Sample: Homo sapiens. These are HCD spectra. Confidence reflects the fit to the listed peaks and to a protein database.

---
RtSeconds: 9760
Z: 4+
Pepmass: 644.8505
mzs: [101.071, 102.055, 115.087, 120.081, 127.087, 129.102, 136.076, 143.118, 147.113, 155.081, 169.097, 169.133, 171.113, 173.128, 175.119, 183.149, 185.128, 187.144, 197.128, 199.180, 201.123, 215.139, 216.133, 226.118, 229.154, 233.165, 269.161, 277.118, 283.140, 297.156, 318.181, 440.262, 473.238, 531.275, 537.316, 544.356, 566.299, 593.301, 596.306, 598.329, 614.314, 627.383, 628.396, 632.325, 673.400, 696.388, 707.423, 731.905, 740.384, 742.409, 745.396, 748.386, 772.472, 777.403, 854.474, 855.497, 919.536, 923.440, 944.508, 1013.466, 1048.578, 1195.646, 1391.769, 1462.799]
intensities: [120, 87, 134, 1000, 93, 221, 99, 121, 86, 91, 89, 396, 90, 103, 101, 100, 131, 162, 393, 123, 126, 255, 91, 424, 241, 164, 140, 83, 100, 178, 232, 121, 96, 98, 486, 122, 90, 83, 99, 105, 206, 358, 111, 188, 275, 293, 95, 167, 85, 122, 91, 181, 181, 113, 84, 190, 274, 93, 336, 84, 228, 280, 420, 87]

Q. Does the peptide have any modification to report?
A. No, none.

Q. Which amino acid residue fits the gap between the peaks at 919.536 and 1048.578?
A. The gap comes to 129.042. The residue that fits is glutamate (E), residue mass 129.043.

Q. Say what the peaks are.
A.
mz,ion
147.113,y_1 +K
544.356,y_4 +QLR
673.400,y_5 +E
772.472,y_6 +V
919.536,y_7 +F
1048.578,y_8 +E
1195.646,y_9 +F
598.329,y_9(2+)
1391.769,y_11 +PV
696.388,y_11(2+)
1462.799,y_12 +A
731.905,y_12(2+)
216.133,b_2 +SK
531.275,b_5 +DTV
632.325,b_6 +T
129.102,y_1-H2O
614.314,b_6-H2O
283.140,int. GPQ
297.156,int. PQA
473.238,int. PVFE
101.071,Imm-Q
102.055,Imm-E
120.081,Imm-F

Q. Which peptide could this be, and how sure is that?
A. SKDTVTISGPQAPVFEFVEQLRK (0.99)